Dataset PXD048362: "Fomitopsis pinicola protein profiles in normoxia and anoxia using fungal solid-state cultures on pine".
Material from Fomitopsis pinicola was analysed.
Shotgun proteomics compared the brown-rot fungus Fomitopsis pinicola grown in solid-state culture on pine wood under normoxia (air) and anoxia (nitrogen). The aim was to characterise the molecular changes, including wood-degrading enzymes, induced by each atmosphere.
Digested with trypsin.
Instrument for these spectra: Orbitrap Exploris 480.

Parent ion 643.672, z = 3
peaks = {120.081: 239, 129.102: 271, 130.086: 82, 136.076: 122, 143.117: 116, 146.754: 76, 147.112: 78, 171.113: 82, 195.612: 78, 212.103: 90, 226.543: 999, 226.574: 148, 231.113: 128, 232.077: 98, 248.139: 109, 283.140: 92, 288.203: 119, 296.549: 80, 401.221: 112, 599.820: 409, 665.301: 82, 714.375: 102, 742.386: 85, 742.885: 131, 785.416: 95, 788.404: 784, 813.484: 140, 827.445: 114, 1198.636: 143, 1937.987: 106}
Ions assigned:
| m/z | ion |
|---|---|
| 788.404 | y7 |
| 1198.636 | y11 |
| 599.820 | y11²⁺ |
| 742.386 | y14²⁺ |
| 827.445 | y16²⁺ |
| 785.416 | b15²⁺ |
| 248.139 | a2 |
| 283.140 | int(PNA) |
| 120.081 | imm F |
| 742.885 | y14²⁺ isotope |
Sequences that fit:
- QFGLAVDPNAKPMSINAR - very likely, 90%
Mods: none
Elemental formula: C84H137N25O25S
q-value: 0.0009
Neutral mass: 1927.994 Da
Order not shown by the fragments: Q1-F2, G3-L4, A5-D7, P8-K11, P12-I15, N16-R18